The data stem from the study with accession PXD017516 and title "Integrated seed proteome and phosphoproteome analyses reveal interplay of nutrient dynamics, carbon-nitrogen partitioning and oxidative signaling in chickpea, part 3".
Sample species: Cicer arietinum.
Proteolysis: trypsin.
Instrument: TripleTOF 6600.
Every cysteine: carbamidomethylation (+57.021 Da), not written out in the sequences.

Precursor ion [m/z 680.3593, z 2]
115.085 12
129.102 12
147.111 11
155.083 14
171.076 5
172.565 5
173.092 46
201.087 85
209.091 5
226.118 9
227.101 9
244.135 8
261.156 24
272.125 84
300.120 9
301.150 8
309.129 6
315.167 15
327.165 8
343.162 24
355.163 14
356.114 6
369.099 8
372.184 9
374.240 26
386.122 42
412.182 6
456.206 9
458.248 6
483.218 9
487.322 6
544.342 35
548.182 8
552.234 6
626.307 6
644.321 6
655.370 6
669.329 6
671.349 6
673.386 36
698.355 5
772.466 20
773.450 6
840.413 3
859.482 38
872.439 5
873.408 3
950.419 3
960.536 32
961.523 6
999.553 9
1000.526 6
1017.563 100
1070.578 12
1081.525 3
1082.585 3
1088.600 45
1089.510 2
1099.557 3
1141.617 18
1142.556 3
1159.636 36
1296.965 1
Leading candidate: AEAAGTSVEGILNK, 0.99
PTMs: none | Mass error: -0.1 ppm | Share of listed intensity explained: 75% | Cleavages seen: 12 of 13 | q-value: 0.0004 | Species: Cicer arietinum | Precursor neutral mass: 1358.704 Da
What each peak is: 129.102 = y(1)-H2O, 147.111 = y(1), 173.092 = a(2), 201.087 = b(2), 261.156 = y(2), 272.125 = b(3), 301.150 = int. AAGT, 315.167 = a(4), 343.162 = b(4), 374.240 = y(3), 483.218 = b(6)-H2O, 487.322 = y(4), 544.342 = y(5), 655.370 = y(6)-H2O, 669.329 = b(8)-H2O, 671.349 = precursor-H2O++, 673.386 = y(6), 772.466 = y(7), 859.482 = y(8), 873.408 = b(10), 960.536 = y(9), 999.553 = y(10)-H2O, 1000.526 = y(10)-NH3, 1017.563 = y(10), 1070.578 = y(11)-H2O, 1088.600 = y(11), 1099.557 = b(12), 1141.617 = y(12)-H2O, 1159.636 = y(12)